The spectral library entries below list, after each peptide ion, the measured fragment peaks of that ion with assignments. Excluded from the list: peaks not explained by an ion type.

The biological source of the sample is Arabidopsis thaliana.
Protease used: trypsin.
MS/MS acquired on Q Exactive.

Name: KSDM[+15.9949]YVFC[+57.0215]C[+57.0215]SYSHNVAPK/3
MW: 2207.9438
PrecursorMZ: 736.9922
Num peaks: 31
120.082 47 immonium F
129.103 68 y1-H2O
130.088 11 y1-NH3
133.044 38 immonium C(cam)
136.076 34 immonium Y
147.114 39 y1
226.156 28 y2-H2O
244.167 100 y2
315.204 27 y3
331.164 9 b3
339.145 10 internal SHN
350.104 5 internal SDM[+15.9949]
414.204 4 b4-CH4SO
422.217 5 internal HNVA
438.212 12 internal SHNV
478.198 8 b4
528.317 15 y5
641.266 17 b5
665.379 16 y6
676.336 14 b6-CH4SO
740.331 39 b6
752.410 31 y7
823.401 10 b7-CH4SO
887.402 30 b7
898.351 25 b14^2
915.472 19 y8
1002.518 18 y9
1047.441 4 b8
1162.538 17 y10
1322.564 11 y11
1469.645 9 y12
Match confidence: near certain

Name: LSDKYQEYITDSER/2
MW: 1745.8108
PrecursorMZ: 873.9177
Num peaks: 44
136.076 5 immonium Y
173.128 7 a2
175.120 22 y1
201.124 7 b2
244.131 37 internal DK
292.130 5 internal YQ
298.141 8 b3-H2O
304.162 2 y2
313.152 10 internal SDK-H2O
316.151 8 b3
331.163 15 internal SDK
391.195 50 y3
407.193 2 internal DKY
421.172 6 internal YQE
426.236 6 b4-H2O
444.248 16 b4
494.226 6 internal SDKY
506.224 11 y4
589.302 24 b5-H2O
716.344 20 y11^2
720.357 35 y6
735.377 10 b6
765.344 2 y12-NH3^2
773.861 14 y12^2
817.373 13 y13^2
846.400 3 b7-H2O
847.379 2 b7-NH3
864.405 8 b7
864.911 13 precursor-H2O^2
865.411 15 precursor-NH3^2
883.420 58 y7
994.458 6 y8-H2O
1012.464 63 y8
1027.474 6 b8
1122.520 11 y9-H2O
1123.498 27 y9-NH3
1140.523 92 y9
1285.589 2 y10-H2O
1286.554 2 y10-NH3
1303.588 100 y10
1431.671 2 y11
1432.671 2 y11 13C
1546.705 3 y12
1547.696 3 y12 13C
Match confidence: near certain

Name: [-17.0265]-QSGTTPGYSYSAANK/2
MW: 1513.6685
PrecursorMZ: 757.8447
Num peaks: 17
129.103 93 y1-H2O
130.087 22 y1-NH3
136.076 23 immonium Y
147.113 26 y1
199.072 12 b2
261.158 12 y2
332.195 10 y3
339.132 39 b4-H2O
357.142 12 b4
440.179 89 b5-H2O
490.264 24 y5
529.253 27 y10^2
653.328 20 y6
740.361 42 y7
903.420 10 y8
960.439 31 y9
1057.499 100 y10
Match confidence: near certain

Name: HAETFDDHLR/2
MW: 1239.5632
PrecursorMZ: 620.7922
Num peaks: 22
120.082 5 immonium F
175.120 30 y1
181.109 56 a2
209.104 100 b2
251.152 5 internal HL
288.205 5 y2
320.137 33 b3-H2O
338.147 10 b3
408.237 6 y3-NH3
425.264 71 y3
439.199 5 b4
540.292 32 y4
611.786 13 precursor-H2O^2
655.320 8 y5
701.294 4 b6
802.391 15 y6
816.319 12 b7
903.436 35 y7
1014.471 19 y8-H2O
1032.479 68 y8
1085.502 8 y9-H2O
1103.516 65 y9
Match confidence: near certain

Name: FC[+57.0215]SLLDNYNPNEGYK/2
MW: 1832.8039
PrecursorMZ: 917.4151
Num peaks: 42
120.082 54 immonium F
129.103 10 y1-H2O
130.087 8 y1-NH3
133.044 5 immonium C(cam)
136.077 7 immonium Y
147.114 13 y1
173.129 8 internal SL-CO
201.125 11 internal SL
212.104 5 internal NP
248.071 4 internal C[+57.0215]S
278.116 4 internal NY
280.112 8 a2
308.108 35 b2
310.178 4 y2
314.209 4 internal SLL
341.147 10 internal PNE
343.144 9 internal C[+57.0215]SL-H2O
361.156 14 internal C[+57.0215]SL
367.200 16 y3
377.129 33 b3-H2O
395.141 24 b3
398.170 3 internal PNEG
474.243 4 internal C[+57.0215]SLL
478.233 5 y4-H2O
490.214 13 b4-H2O
496.241 11 y4
508.227 5 b4
561.233 6 internal PNEGY
610.290 7 y5
689.332 7 y6-H2O
690.320 11 y6-NH3
707.341 100 y6
804.356 8 y7-NH3
821.385 35 y7
984.446 17 y8
1098.492 20 y9
1196.498 7 y10-NH3
1213.518 39 y10
1309.578 5 y11-NH3
1326.601 28 y11
1439.687 7 y12
1526.724 20 y13
Match confidence: near certain